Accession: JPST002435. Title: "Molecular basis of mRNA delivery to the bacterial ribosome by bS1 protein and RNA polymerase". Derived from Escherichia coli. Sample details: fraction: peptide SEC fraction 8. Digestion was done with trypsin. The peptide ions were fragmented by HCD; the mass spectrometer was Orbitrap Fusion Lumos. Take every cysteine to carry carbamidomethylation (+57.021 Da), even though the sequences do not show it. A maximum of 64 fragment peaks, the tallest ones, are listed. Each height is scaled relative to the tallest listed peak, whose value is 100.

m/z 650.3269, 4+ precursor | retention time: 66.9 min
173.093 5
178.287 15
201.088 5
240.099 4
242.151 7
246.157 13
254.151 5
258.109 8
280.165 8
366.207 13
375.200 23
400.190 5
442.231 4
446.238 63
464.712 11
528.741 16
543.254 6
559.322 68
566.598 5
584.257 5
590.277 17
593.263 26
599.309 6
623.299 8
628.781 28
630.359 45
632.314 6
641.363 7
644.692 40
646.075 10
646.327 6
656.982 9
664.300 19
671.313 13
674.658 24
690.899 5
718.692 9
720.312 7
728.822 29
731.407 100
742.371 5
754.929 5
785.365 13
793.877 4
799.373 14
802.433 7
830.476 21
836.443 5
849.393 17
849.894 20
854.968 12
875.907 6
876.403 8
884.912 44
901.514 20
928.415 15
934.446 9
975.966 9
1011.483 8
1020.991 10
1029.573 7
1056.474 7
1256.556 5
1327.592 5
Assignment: ERQEQQEQEAAELQAVTAIAEGR[+14.0157]
Probability: 50%
Close rivals: ERQEQQEQEAAELQAVTAIAE[+14.0157]GR (40%)
Localization is not certain.
Protein: DNA-directed RNA polymerase subunit omega (rpoZ, P0A802)
Fragment ions (best match): int(TA) at 173.093 | int(EA) at 201.088 | int(QE-H2O) at 240.099 | int(LQ) at 242.151 | y(2) at 246.157 | int(QE) at 258.109 | y(5)^2 at 280.165 | y(7)^2 at 366.207 | y(3) at 375.200 | b(6)^2 at 400.190 | int(AELQ) at 442.231 | y(4) at 446.238 | b(7)^2 at 464.712 | b(8)^2 at 528.741 | b(4) at 543.254 | y(5) at 559.322 | b(9)-H2O^2 at 584.257 | b(9)^2 at 593.263 | b(10)^2 at 628.781 | y(6) at 630.359 | p-NH3^4 at 646.075 | p-NH3^4 M+1 at 646.327 | b(11)^2 at 664.300 | b(5) at 671.313 | b(12)-NH3^2 at 720.312 | b(12)^2 at 728.822 | y(7) at 731.407 | b(13)^2 at 785.365 | b(6) at 799.373 | y(8) at 830.476 | b(14)^2 at 849.393 | b(14)^2 M+1 at 849.894 | b(15)-H2O^2 at 875.907 | b(15)-NH3^2 at 876.403 | b(15)^2 at 884.912 | y(9) at 901.514 | b(7) at 928.415 | b(16)^2 at 934.446 | b(17)-H2O^2 at 975.966 | b(18)-H2O^2 at 1011.483 | y(10) at 1029.573 | b(8) at 1056.474 | b(10) at 1256.556 | b(11) at 1327.592